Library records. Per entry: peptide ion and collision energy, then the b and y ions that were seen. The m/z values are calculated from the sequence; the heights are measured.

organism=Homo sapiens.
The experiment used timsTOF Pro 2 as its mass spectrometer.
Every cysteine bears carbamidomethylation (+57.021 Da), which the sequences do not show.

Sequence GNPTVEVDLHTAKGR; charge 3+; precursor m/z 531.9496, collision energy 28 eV
335.193	61	y(6)++
360.235	30	y(3)
391.735	45	y(7)++
431.272	27	y(4)
449.249	15	y(8)++
498.783	88	y(9)++
532.320	55	y(5)
563.304	93	y(10)++
612.838	80	y(11)++
663.362	38	y(12)++
669.379	34	y(6)
711.889	100	y(13)++
782.463	49	y(7)
897.490	31	y(8)
996.559	9	y(9)
1125.601	18	y(10)

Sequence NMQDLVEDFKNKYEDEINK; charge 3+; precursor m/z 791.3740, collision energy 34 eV
246.091	36	b(2)
261.156	14	y(2)
374.149	35	b(3)
374.240	13	y(3)
455.711	15	y(7)++
489.176	10	b(4)
503.282	21	y(4)
576.780	22	y(9)++
602.260	23	b(5)
618.309	16	y(5)
640.828	53	y(10)++
701.329	19	b(6)
714.362	35	y(11)++
731.853	16	b(12)++
747.352	18	y(6)
771.875	31	y(12)++
813.385	15	b(13)++
830.371	6	b(7)
836.397	34	y(13)++
877.906	25	b(14)++
885.931	23	y(14)++
910.415	29	y(7)
935.420	3	b(15)++
942.473	30	y(15)++
999.986	25	y(16)++
1056.483	16	b(17)++
1064.016	100	y(17)++
1129.536	15	y(18)++
1152.553	13	y(9)
1220.562	10	b(10)

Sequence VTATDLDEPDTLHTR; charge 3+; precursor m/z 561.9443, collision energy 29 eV
272.160	14	b(3)
276.167	17	y(2)
373.208	22	b(4)
413.226	52	y(3)
420.222	21	y(7)++
484.743	4	y(8)++
488.235	15	b(5)
526.310	22	y(4)
598.799	48	y(10)++
627.357	35	y(5)
656.312	47	y(11)++
706.836	25	y(12)++
716.346	12	b(7)
742.355	47	y(13)++
742.384	9	y(6)
792.879	44	y(14)++
839.437	100	y(7)
968.480	11	y(8)
1083.506	37	y(9)
1196.591	12	y(10)
1311.618	10	y(11)

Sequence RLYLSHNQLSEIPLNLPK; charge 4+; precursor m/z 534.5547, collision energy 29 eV
341.218	72	y(6)++
357.250	34	y(3)
385.719	91	b(6)++
442.741	85	b(7)++
471.293	32	y(4)
506.770	100	b(8)++
546.340	32	b(4)
563.312	63	b(9)++
584.377	15	y(5)
606.828	52	b(10)++
633.372	37	b(5)
671.349	37	b(11)++
681.429	67	y(6)
683.390	6	y(12)++
727.891	27	b(12)++
770.431	57	b(6)
794.513	6	y(7)
884.474	25	b(7)
923.556	9	y(8)
1010.588	16	y(9)
1012.532	32	b(8)
1125.616	29	b(9)

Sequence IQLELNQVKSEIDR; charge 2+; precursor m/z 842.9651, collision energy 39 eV
484.277	95	b(4)
619.305	81	y(5)
711.404	36	b(6)
747.400	97	y(6)
839.462	77	b(7)
846.468	100	y(7)
938.531	84	b(8)
974.527	74	y(8)
1088.569	27	y(9)